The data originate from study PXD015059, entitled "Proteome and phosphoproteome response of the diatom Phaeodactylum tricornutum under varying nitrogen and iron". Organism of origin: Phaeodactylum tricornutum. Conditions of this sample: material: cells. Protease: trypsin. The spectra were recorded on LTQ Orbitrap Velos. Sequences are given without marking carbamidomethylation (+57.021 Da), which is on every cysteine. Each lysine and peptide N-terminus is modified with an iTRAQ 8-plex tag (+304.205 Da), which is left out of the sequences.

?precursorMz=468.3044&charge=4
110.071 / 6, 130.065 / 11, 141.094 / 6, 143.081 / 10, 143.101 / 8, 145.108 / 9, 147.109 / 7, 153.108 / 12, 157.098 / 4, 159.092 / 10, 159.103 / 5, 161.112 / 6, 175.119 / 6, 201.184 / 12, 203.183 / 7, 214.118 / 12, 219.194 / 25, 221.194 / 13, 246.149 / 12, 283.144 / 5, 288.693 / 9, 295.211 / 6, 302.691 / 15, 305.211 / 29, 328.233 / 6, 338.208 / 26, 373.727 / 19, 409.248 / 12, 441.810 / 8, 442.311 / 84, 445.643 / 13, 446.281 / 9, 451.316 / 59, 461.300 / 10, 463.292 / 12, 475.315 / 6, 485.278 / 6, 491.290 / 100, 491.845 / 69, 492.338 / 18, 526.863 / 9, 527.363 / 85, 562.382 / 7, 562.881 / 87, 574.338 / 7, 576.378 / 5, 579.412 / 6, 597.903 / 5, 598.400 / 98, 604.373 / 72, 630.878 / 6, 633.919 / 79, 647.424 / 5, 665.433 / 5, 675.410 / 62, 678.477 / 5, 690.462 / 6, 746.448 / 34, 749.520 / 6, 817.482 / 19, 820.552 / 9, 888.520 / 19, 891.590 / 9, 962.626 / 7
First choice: WLAAAAVKK
P(correct): 99%
Close rivals: -
Chemical formula: C67[13C]21H148N21[15N]3O19
Error: -4.4 ppm
Intensity explained: 71%
Bond coverage: 8 of 8
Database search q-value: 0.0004
From protein: Xaa-Pro aminopeptidase (PHATRDRAFT_11174, B7FVG8)
Protein positions: 86-94
Organism: Phaeodactylum tricornutum
Order not fixed by the main ion series: none
Matched peaks:
110.071 / 6 ?, 130.065 / 11 ?, 141.094 / 6 ?, 143.081 / 10 internal AA, 143.101 / 8 ?, 145.108 / 9 ?, 147.109 / 7 ?, 153.108 / 12 ?, 157.098 / 4 ?, 159.092 / 10 immonium W, 159.103 / 5 ?, 161.112 / 6 ?, 175.119 / 6 ?, 201.184 / 12 ?, 203.183 / 7 ?, 214.118 / 12 internal AAA, 219.194 / 25 ?, 221.194 / 13 ?, 246.149 / 12 ?, 283.144 / 5 ?, 288.693 / 9 ?, 295.211 / 6 y2^3+, 302.691 / 15 ?, 305.211 / 29 whole tag, 328.233 / 6 y3^3+, 338.208 / 26 ?, 373.727 / 19 ?, 409.248 / 12 ?, 441.810 / 8 ?, 442.311 / 84 y2^2+, 445.643 / 13 ?, 446.281 / 9 ?, 451.316 / 59 y1, 461.300 / 10 ?, 463.292 / 12 a1, 475.315 / 6 ?, 485.278 / 6 ?, 491.290 / 100 b1, 491.845 / 69 y3^2+, 492.338 / 18 ?, 526.863 / 9 ?, 527.363 / 85 y4^2+, 562.382 / 7 ?, 562.881 / 87 y5^2+, 574.338 / 7 ?, 576.378 / 5 a2, 579.412 / 6 ?, 597.903 / 5 ?, 598.400 / 98 y6^2+, 604.373 / 72 b2, 630.878 / 6 ?, 633.919 / 79 y7^2+, 647.424 / 5 ?, 665.433 / 5 ?, 675.410 / 62 b3, 678.477 / 5 ?, 690.462 / 6 y8^2+, 746.448 / 34 b4, 749.520 / 6 ?, 817.482 / 19 b5, 820.552 / 9 ?, 888.520 / 19 b6, 891.590 / 9 ?, 962.626 / 7 ?